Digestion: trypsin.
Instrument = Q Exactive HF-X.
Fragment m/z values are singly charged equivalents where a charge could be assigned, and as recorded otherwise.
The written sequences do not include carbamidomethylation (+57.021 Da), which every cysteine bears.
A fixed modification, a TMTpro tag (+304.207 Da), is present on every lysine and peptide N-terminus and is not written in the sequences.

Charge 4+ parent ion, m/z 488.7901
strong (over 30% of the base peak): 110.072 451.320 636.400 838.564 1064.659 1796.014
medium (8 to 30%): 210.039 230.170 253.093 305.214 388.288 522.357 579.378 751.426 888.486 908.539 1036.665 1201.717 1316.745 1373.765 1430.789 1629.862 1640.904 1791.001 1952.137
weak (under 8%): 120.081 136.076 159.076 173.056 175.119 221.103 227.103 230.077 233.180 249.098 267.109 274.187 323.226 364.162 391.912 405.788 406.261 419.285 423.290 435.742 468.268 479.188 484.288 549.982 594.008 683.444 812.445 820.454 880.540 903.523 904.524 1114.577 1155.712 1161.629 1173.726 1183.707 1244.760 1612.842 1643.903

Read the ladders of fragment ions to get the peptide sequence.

Precursor (4+) at m/z 488.7901: neutral mass 1951.131 Da.

From a start of water plus a proton (19.018), the y ions read from the C-terminal end:
y1 451.320: +432.302 = K(+304.21)
y2 522.357: +71.037 = A
y3 579.378: +57.021 = G
y4 636.400: +57.022 = G
y5 751.426: +115.026 = D
y6 888.486: +137.060 = H
y8 1114.577: +226.091 = a gap that could be E + P
Last y ion to whole peptide (MH+): 837.56 = a gap that could be K(+304.21) + T, after taking off the terminal +304.21

Reading from the N-terminal end, the b series starts at a proton (1.007):
b1 406.261: +405.254 = T with the terminal +304.21
b2 838.564: +432.303 = K(+304.21)
b4 1064.659: +226.095 = a gap that could be E + P
b5 1201.717: +137.058 = H
b6 1316.745: +115.028 = D
b7 1373.765: +57.020 = G
b8 1430.789: +57.024 = G
Difference between MH+ less water and the last b ion: 503.34 = a gap that could be A + K(+304.21)

These steps get as far as TK[226.095]HDGGAK, leaving the gaps open.

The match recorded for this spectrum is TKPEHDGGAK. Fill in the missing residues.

The gap of 226.095 is PE, calculated 226.095.
Its calculated mass is 1951.131 Da, and the precursor gives 1951.131.

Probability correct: 99%
Assignments:
| m/z | ion |
|---|---|
| 110.072 | H immonium |
| 173.056 | int(DG) |
| 227.103 | int(PE) |
| 230.077 | int(DGG) |
| 249.098 | int(EH-H2O) |
| 253.093 | int(HD) |
| 267.109 | int(EH) |
| 305.214 | intact tag |
| 364.162 | int(PEH) |
| 406.261 | b1 |
| 435.742 | y6-H2O++ |
| 451.320 | y1 |
| 479.188 | int(PEHD) |
| 484.288 | parent-H2O++++ |
| 522.357 | y2 |
| 579.378 | y3 |
| 636.400 | y4 |
| 751.426 | y5 |
| 838.564 | b2 |
| 888.486 | y6 |
| 1036.665 | a4 |
| 1064.659 | b4 |
| 1114.577 | y8 |
| 1173.726 | a5 |
| 1183.707 | b5-H2O |
| 1201.717 | b5 |
| 1316.745 | b6 |
| 1373.765 | b7 |
| 1430.789 | b8 |
| 1952.137 | parent |